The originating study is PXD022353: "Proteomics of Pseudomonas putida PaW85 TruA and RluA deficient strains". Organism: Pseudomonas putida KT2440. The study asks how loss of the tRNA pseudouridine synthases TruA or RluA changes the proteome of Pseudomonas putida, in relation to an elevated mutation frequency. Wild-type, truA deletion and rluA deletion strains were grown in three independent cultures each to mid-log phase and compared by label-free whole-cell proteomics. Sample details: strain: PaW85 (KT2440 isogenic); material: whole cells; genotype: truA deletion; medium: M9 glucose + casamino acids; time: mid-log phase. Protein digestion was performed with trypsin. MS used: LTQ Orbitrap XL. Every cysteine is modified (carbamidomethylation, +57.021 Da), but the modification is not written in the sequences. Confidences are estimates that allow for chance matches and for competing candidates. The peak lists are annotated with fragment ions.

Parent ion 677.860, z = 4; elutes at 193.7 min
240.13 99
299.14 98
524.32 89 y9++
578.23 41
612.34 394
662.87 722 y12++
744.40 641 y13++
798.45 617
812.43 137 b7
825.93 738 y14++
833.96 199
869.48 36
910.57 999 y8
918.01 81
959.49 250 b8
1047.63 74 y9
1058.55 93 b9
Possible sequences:
1) LKQNNVDFVYYGGYHPELGLILR [probable]
Monoisotopic mass: 2707.4122 Da
Explained intensity: 71%
Bonds covered: 7 of 22
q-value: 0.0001
Protein match: Branched-chain amino acids ABC transporter-periplasmic leucine binding subunit (livK, Q88NR4)
Residues: 212-234
Taxon: Pseudomonas putida
Measured neutral mass: 2707.411 Da